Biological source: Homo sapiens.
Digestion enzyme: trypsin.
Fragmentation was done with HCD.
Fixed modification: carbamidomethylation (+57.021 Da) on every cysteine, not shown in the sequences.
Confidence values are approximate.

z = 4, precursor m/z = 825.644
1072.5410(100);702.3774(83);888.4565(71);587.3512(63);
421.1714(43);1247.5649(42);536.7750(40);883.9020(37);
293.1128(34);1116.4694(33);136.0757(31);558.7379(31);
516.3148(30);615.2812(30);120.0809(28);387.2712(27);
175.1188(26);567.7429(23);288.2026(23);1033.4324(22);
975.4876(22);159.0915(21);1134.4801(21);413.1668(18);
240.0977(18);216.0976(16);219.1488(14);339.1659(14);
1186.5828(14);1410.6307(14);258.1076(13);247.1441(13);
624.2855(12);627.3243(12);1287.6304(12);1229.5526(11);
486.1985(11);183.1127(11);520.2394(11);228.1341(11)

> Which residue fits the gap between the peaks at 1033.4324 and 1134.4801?
A difference of 101.0477 is observed; it matches threonine (T), residue mass 101.0477.

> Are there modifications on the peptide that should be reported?
Yes, this peptide has cyclisation to pyroglutamate on the N-terminus.

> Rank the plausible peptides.
[-17.0265]-QVDSPNHSGQTLYEQVVFTNPSWDAEVIR, secure

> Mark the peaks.
mz,ion
175.1188,y1
288.2026,y2
387.2712,y3
516.3148,y4
587.3512,y5
702.3774,y6
888.4565,y7
975.4876,y8
1072.5410,y9
536.7750,y9^2+
1186.5828,y10
1287.6304,y11
413.1668,b4
1033.4324,b10
1134.4801,b11
567.7429,b11^2+
1247.5649,b12
624.2855,b12^2+
1410.6307,b13
883.9020,b16^2+
1116.4694,b11-H2O
558.7379,b11-H2O^2+
1229.5526,b12-H2O
615.2812,b12-H2O^2+
183.1127,a2
216.0976,int. TN
219.1488,int. VF-CO
228.1341,int. QV
240.0977,int. EQ-H2O
247.1441,int. VF
258.1076,int. EQ
293.1128,int. YE
421.1714,int. YEQ
486.1985,int. PSWD
520.2394,int. YEQV
120.0809,Imm-F
136.0757,Imm-Y
159.0915,Imm-W

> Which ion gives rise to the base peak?
The ion observed at m/z 1072.5410 is y9. It represents the last 9 residues (PSWDAEVIR), charge 1+.